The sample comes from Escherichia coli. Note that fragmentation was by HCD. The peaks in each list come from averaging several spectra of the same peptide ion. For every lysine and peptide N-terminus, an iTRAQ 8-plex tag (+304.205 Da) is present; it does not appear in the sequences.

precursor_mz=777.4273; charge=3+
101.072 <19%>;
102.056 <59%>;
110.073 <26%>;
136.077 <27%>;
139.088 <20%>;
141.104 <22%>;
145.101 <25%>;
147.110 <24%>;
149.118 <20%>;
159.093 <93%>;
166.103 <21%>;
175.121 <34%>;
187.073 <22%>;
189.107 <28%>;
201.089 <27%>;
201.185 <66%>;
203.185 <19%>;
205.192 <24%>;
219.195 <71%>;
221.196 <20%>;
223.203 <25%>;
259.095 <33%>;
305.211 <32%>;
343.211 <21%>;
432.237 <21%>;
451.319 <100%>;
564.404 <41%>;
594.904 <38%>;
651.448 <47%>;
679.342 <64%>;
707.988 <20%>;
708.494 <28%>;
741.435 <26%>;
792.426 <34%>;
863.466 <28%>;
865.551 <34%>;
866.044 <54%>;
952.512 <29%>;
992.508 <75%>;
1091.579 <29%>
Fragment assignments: 451.319: y1+ +K, 564.404: y2+ +L, 679.342: b4+, 792.426: b5+ +I, 863.466: b6+ +A, 992.508: b7+ +E, 1091.579: b8+ +V, 102.056: E immonium, 159.093: W immonium, 305.211: tag ion
ID: GMADIAEVLWNDFLK (very strong)
PTMs: only the fixed ones
Molecular formula: C93[13C]14H168N24[15N]2O29S
Share of listed intensity explained: 38%
Cleavages seen: 7 of 14
Residues the ladder does not order: G1-D4, L9-F13